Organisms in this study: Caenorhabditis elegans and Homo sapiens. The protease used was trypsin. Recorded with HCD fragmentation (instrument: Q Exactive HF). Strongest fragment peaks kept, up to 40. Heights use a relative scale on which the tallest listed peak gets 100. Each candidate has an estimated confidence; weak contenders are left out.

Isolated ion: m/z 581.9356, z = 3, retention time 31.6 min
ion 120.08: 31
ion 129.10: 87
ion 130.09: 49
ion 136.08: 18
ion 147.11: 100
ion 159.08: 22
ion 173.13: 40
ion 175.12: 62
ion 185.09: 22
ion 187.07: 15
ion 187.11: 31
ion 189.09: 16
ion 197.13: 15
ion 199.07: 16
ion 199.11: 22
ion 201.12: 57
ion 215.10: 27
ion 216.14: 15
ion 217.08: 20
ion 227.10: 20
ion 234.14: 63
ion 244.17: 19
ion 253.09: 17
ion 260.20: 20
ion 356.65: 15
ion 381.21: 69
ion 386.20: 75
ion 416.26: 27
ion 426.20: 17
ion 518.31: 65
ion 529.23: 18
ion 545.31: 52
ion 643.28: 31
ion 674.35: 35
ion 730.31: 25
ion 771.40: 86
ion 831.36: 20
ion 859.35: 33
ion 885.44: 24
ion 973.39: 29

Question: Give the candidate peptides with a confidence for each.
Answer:
  DRQENSENPEELQR (confidence 99%)

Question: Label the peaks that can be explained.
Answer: 175.12: y1 | 356.65: b6-H2O++ | 386.20: y6++ | 416.26: y3 | 529.23: b4 | 545.31: y4 | 643.28: b5 | 674.35: y5 | 730.31: b6 | 771.40: y6 | 831.36: a7 | 859.35: b7 | 885.44: y7 | 973.39: b8

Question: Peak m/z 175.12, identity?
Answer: It is y1 at m/z 175.12: the last residue (R), charge 1+.

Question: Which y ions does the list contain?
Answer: y1, y3, y4, y5, y6 and y7.

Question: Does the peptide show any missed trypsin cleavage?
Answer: It contains 1, located after R2.